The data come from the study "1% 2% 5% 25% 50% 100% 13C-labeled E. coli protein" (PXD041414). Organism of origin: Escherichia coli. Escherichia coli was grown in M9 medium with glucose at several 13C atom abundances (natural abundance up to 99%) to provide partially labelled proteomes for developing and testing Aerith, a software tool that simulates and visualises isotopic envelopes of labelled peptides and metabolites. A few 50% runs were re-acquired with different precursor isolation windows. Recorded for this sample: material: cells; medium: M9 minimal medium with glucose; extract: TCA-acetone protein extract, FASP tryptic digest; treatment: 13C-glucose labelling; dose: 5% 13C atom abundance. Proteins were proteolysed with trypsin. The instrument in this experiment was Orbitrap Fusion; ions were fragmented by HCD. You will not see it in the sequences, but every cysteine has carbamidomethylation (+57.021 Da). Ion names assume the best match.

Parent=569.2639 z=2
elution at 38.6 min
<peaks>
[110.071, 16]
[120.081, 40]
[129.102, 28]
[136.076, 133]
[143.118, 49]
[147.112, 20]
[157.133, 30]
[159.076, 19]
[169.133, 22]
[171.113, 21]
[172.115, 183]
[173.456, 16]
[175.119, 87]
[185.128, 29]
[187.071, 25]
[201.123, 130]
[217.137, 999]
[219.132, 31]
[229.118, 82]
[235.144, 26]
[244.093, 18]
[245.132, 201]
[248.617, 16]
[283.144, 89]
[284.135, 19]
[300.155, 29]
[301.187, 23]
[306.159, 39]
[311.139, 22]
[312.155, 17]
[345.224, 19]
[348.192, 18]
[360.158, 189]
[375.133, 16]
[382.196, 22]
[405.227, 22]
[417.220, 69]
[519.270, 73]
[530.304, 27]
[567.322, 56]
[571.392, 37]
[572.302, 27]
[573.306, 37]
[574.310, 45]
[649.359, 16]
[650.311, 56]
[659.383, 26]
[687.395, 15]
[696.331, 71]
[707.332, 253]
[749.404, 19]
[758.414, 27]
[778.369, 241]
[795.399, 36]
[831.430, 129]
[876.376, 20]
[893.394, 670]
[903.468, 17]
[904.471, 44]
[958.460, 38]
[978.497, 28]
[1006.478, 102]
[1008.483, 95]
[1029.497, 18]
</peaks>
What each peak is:
| m/z | ion |
|---|---|
| 159.08 | DA-CO internal |
| 175.12 | y1 |
| 187.07 | DA internal |
| 201.12 | LD-CO internal |
| 217.14 | a2 |
| 229.12 | LD internal |
| 244.09 | DAG internal |
| 245.13 | b2 |
| 300.16 | LDA internal |
| 306.16 | y2 |
| 360.16 | b3 |
| 375.13 | DAGM internal |
| 405.23 | y3 |
| 519.27 | y4 |
| 650.31 | y5 |
| 707.33 | y6 |
| 778.37 | y7 |
| 876.38 | y8-NH3 |
| 893.39 | y8 |
| 1006.48 | y9 |
Sequence: MLDAGMNVMR 99%
Mods: none | Calculated monoisotopic mass: 1136.5141 Da | Error: -0.7 ppm | Bonds covered: 9 of 9 | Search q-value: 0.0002 | From protein: Pyruvate kinase I (pykF, P0AD62) | Protein positions: 23-32 | Taxon: Escherichia coli | Neutral mass: 1136.513 Da